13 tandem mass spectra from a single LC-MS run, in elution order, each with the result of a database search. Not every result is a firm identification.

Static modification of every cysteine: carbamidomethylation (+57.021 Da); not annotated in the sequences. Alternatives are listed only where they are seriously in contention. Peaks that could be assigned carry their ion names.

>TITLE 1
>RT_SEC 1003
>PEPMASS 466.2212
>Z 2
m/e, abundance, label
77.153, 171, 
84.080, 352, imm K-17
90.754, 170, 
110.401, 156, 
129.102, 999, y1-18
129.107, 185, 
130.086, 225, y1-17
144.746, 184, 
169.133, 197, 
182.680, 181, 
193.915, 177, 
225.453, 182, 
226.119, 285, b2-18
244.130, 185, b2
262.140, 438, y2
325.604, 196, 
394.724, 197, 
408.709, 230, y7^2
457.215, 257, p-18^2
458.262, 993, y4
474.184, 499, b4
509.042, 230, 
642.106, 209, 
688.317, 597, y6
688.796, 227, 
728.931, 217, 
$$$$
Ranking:
1. DKDDPVDK, probability 99%
Matched intensity: 64% | Cleavages seen: 4 of 7 | Order not fixed by the main ion series: P5-V6, D7-K8

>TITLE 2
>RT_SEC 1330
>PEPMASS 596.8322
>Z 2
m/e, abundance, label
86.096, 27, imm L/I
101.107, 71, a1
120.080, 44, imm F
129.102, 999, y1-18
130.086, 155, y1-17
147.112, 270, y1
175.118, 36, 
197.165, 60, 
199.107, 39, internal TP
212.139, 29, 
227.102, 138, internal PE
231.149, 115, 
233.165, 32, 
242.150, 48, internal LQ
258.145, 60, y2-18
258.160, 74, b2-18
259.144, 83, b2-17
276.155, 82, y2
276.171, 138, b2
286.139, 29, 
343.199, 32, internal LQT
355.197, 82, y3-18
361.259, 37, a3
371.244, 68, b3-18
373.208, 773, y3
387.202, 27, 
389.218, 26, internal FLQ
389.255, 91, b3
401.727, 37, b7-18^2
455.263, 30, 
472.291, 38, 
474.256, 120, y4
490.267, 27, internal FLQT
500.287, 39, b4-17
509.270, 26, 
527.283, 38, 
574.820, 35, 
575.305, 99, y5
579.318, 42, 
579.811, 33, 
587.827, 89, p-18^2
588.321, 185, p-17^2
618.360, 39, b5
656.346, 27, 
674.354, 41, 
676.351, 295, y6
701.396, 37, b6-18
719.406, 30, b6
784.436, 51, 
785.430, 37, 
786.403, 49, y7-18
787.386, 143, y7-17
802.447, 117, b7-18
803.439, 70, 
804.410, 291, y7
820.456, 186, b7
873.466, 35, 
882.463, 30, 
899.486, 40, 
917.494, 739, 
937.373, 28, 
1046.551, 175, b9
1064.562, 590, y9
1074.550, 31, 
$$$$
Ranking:
1. KFLQTTTPEK, probability 99%
Matched intensity: 78% | Cleavages seen: 9 of 9 | Order not fixed by the main ion series: none

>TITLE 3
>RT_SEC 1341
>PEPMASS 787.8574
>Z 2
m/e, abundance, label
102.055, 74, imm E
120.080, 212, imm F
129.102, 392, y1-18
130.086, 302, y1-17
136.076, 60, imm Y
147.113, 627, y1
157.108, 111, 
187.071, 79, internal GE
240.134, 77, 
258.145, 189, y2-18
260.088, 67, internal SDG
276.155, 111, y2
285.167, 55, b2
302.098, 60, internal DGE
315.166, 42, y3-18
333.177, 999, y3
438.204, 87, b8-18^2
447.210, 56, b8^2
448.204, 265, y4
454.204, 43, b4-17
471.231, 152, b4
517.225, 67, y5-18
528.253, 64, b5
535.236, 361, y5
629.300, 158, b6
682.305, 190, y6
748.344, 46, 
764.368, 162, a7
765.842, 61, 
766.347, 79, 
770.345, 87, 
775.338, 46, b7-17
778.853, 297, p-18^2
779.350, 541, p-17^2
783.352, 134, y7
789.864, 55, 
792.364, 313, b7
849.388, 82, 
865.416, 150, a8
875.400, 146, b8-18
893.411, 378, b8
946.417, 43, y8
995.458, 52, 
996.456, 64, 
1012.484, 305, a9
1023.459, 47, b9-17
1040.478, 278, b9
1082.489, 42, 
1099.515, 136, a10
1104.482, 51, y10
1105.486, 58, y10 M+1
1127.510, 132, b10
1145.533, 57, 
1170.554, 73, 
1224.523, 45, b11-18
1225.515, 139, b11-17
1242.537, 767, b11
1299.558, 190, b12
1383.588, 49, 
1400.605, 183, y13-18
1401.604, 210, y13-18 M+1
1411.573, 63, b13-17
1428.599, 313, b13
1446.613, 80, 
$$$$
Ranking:
1. RQGEGTYTFSDGEK, probability 99%
Matched intensity: 91% | Cleavages seen: 11 of 13 | Order not fixed by the main ion series: R1-Q2, G3-E4

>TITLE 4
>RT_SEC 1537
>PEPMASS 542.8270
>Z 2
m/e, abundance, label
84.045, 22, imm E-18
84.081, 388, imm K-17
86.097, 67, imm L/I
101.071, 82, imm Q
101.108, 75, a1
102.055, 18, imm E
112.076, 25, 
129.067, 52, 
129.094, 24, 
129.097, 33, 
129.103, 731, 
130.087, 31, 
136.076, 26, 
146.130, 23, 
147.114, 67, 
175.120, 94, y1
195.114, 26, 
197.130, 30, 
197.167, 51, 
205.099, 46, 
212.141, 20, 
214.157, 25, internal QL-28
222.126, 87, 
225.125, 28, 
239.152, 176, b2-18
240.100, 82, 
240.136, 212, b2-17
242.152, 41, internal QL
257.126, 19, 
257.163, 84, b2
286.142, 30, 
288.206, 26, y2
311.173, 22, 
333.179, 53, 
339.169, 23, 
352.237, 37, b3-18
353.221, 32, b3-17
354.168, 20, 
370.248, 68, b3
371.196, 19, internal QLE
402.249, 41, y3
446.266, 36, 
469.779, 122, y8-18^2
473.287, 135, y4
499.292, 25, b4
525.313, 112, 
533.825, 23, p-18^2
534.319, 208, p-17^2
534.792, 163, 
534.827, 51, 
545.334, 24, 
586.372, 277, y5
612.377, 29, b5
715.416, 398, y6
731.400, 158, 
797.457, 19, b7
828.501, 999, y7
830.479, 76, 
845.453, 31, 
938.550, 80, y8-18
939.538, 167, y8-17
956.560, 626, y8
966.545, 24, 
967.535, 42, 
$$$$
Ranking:
1. KQLELANIR, probability 99%
Matched intensity: 67% | Cleavages seen: 8 of 8 | Order not fixed by the main ion series: none
Probable co-eluting peptide: QQVGEVLGEK [z=2] - 147.11 [y1], 257.13 [b2], 333.18 [y3], 446.27 [y4], 545.33 [y5], 731.40 [y7]

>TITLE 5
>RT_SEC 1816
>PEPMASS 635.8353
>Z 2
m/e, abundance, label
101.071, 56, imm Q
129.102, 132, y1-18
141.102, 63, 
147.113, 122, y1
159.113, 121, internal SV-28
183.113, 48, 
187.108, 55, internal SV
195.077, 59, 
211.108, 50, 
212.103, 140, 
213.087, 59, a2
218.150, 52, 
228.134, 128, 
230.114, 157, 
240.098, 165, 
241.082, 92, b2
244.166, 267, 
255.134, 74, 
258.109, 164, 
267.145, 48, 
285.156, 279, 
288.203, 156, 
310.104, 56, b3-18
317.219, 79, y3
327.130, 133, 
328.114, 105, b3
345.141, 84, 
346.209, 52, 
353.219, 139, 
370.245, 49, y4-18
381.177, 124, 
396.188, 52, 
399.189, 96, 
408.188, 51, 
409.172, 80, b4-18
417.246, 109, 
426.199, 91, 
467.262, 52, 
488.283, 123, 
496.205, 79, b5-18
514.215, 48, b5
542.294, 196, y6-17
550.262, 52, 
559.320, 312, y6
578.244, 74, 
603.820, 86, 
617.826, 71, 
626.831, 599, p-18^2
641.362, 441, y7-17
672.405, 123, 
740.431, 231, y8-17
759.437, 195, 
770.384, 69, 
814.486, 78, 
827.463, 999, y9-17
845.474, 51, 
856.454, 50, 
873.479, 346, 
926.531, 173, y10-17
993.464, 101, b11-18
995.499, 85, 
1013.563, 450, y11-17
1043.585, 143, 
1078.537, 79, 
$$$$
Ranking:
1. (pyro)-QESVSVVNGAGLK, probability 99%
Matched intensity: 51% | Cleavages seen: 6 of 12 | Order not fixed by the main ion series: Q1-E2, V4-S5, N8-A10, G11-L12
Probable co-eluting peptide: LNGLNSIAAAQAK [z=2] - 218.15 [y2], 228.13 [b2], 285.16 [b3], 346.21 [y3], 417.25 [y4], 488.28 [y5], 672.41 [y7], 759.44 [y8], 873.48 [y9], 1043.59 [y11]

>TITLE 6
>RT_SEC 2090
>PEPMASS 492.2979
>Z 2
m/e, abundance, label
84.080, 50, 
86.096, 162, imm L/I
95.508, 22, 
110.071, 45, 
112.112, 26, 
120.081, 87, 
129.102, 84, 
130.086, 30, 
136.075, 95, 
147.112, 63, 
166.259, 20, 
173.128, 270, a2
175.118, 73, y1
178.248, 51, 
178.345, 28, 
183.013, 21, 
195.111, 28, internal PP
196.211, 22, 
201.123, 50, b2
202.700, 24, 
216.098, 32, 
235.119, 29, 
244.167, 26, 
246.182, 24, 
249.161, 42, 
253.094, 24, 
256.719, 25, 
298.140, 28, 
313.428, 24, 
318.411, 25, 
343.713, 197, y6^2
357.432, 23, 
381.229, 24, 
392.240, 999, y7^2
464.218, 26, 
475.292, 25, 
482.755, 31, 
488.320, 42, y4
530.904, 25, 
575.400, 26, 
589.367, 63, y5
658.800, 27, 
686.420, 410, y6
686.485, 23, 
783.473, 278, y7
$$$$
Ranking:
1. SLPPTSLLR, probability 99%
Matched intensity: 69% | Cleavages seen: 5 of 8 | Order not fixed by the main ion series: S1-L2, S6-L8

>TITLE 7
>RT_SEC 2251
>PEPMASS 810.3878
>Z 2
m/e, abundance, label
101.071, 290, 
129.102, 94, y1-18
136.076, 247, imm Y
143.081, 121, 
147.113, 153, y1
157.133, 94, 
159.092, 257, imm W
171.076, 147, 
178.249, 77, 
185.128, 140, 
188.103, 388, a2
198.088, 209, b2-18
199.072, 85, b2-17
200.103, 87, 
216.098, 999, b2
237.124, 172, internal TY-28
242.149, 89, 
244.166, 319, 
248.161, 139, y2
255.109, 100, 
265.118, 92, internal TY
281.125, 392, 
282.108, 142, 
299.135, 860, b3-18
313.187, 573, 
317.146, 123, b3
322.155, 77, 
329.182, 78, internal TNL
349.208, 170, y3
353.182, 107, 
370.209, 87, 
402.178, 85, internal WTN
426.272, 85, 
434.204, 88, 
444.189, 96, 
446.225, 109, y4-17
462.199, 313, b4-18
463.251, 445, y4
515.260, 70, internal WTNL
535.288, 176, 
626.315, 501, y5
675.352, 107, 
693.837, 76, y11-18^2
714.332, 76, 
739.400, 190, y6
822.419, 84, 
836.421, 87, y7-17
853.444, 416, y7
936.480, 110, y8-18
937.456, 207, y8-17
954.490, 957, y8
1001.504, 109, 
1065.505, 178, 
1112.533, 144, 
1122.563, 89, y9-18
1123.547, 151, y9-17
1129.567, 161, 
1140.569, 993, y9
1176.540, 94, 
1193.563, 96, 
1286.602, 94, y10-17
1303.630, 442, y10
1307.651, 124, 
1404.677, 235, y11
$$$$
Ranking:
1. NTTYWTNLYNTTK, probability 99%
Matched intensity: 68% | Cleavages seen: 11 of 12 | Order not fixed by the main ion series: N1-T2
Probable co-eluting peptide: LAQLQQDFGNM(ox)LPK [z=2] - 185.13 [b2], 244.17 [y2], 313.19 [b3], 426.27 [b4], 675.35 [y6], 822.42 [y7], 1001.50 [b9], 1065.51 [y9], 1193.56 [y10]

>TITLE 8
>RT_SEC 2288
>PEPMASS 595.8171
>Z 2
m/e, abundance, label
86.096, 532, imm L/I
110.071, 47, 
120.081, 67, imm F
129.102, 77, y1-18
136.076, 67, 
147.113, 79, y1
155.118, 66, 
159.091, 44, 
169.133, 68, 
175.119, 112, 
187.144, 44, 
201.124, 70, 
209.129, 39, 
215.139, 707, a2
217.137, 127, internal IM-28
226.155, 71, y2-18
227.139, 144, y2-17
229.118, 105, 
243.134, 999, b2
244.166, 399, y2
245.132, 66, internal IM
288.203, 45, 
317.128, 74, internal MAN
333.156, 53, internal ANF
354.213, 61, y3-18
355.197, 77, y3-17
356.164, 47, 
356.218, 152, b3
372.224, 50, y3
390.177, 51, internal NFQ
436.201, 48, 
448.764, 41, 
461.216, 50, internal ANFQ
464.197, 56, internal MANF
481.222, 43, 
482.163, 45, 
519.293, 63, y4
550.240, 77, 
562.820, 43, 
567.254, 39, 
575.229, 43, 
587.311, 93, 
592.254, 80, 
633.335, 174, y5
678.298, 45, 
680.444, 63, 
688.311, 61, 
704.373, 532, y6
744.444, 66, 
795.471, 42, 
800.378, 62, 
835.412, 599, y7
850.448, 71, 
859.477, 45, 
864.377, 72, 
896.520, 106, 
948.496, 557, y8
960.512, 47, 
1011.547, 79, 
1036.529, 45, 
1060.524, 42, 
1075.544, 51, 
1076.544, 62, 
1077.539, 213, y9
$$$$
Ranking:
1. IEIMANFQPK, probability 99%
Matched intensity: 73% | Cleavages seen: 9 of 9 | Protein match: Glucose-6-phosphate isomerase (pgi, A0A2G9IE43) | Organism: Prevotella intermedia | Order not fixed by the main ion series: none

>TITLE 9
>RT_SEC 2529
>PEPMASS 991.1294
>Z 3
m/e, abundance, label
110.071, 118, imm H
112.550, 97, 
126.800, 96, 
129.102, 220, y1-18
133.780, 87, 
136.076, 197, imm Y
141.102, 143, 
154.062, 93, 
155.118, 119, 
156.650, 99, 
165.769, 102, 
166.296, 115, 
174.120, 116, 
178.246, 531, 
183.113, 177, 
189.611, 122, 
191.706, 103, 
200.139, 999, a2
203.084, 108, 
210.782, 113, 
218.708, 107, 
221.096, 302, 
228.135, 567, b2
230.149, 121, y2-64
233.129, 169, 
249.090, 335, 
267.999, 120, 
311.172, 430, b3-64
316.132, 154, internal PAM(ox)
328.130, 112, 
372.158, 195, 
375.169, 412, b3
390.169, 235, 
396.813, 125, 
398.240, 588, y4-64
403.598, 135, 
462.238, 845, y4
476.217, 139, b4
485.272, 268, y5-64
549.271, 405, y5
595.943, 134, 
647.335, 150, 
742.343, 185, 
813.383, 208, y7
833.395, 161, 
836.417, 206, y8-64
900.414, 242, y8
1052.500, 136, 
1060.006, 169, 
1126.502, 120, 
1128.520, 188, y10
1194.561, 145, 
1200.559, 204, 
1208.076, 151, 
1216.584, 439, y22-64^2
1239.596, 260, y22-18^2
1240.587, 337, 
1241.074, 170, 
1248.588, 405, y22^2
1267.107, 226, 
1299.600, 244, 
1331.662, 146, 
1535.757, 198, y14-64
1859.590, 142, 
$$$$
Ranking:
1. NLM(ox)TPYGTLNNHTQLEDLSTYSPAM(ox)K, probability 90%
Matched intensity: 53% | Cleavages seen: 8 of 25 | Order not fixed by the main ion series: N1-L2, P5-E16, D17-L18, T20-Y21, P23-K26

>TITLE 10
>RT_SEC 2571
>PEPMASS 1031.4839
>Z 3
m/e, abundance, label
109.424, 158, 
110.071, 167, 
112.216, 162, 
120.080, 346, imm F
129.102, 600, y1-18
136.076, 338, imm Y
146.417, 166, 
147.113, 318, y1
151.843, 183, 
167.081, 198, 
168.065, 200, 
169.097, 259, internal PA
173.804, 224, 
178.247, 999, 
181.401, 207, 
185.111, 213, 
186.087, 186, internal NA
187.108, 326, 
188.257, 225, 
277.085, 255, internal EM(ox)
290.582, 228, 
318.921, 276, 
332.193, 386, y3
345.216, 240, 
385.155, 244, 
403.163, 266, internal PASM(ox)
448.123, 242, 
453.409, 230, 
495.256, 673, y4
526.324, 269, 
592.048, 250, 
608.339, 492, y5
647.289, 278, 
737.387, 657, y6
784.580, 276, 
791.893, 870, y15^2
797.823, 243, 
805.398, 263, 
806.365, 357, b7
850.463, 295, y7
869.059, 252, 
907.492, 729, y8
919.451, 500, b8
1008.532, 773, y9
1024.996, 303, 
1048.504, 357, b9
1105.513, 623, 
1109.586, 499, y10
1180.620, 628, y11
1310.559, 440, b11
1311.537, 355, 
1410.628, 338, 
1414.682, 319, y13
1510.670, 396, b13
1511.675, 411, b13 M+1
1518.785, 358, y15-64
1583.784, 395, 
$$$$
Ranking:
1. SKENAFELEM(ox)DVTPASM(ox)ATTGIELYNAK, probability 99%
Matched intensity: 57% | Cleavages seen: 16 of 27 | Order not fixed by the main ion series: S1-E7, M10-D11, V12-T13, P14-A15, S16-M17, N26-A27

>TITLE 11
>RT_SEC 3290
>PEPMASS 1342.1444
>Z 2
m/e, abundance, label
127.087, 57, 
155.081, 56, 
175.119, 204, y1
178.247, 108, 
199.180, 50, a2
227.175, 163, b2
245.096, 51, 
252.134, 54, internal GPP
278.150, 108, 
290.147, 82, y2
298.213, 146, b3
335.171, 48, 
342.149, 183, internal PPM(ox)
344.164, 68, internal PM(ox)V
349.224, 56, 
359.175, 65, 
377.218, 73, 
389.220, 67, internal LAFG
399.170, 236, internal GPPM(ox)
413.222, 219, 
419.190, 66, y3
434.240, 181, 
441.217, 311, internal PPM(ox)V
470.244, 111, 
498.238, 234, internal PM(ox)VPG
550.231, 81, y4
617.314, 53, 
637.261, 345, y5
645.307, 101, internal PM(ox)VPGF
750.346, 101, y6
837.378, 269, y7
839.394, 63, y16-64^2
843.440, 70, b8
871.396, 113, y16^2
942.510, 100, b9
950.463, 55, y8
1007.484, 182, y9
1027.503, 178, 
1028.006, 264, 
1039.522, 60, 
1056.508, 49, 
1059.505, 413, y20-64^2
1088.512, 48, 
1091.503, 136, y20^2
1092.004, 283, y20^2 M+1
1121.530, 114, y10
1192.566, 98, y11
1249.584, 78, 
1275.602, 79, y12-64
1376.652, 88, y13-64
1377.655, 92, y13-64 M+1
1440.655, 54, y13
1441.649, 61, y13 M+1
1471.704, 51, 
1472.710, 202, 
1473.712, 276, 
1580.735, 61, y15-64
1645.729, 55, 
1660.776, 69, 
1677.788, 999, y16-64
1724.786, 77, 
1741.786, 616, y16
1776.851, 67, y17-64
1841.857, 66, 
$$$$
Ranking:
1. ILAFGPPM(ox)VPGFTM(ox)ANGLSISMEDR, probability 99%
Matched intensity: 71% | Cleavages seen: 17 of 24 | Order not fixed by the main ion series: F4-G5, P6-M8, P10-F12, T13-M14

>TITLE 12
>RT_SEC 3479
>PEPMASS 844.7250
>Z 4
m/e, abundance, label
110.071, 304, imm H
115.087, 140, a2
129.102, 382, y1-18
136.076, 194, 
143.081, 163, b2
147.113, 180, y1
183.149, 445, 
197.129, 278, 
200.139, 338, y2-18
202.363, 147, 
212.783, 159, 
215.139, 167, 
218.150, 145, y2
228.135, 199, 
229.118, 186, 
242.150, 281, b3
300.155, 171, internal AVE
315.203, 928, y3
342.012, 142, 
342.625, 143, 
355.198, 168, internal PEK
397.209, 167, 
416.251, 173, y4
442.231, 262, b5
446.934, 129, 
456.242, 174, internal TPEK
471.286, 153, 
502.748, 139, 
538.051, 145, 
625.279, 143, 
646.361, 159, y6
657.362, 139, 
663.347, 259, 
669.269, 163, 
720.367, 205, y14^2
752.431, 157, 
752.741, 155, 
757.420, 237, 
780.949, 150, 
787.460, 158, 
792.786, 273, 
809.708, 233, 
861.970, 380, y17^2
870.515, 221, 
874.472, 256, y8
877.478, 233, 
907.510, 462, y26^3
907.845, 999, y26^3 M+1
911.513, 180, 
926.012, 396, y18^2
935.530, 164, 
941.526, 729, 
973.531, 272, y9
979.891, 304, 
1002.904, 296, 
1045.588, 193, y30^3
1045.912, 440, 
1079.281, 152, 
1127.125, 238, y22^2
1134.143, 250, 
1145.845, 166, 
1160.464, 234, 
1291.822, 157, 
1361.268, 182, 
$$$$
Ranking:
1. AAVEALTPEKIAAFLKGLLASGNHVEVVMTPAK, probability 90%
Matched intensity: 46% | Cleavages seen: 15 of 32 | Order not fixed by the main ion series: E4-A5, L6-T7, P8-I11, A12-L15, G17-L19, A20-H24, E26-V27, V28-M29

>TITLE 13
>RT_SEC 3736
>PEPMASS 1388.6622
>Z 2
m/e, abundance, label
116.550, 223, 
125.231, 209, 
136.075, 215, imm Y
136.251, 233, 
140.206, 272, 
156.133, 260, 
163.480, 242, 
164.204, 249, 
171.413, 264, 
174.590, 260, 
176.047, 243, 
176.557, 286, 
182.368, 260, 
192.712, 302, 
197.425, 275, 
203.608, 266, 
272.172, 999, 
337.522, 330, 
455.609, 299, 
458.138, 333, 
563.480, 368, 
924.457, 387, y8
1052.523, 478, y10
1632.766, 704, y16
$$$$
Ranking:
1. GGVLDMETEIVSSATAYGAGYIDESLK, probability 60%
2. none of these, probability 40%

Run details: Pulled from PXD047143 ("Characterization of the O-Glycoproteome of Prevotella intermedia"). Taxon: Prevotella intermedia ATCC 25611 = DSM 20706. Sample details: strain: ATCC 25611. The peptides come from proteins digested with trypsin. For these measurements the instrument was Orbitrap Fusion Lumos.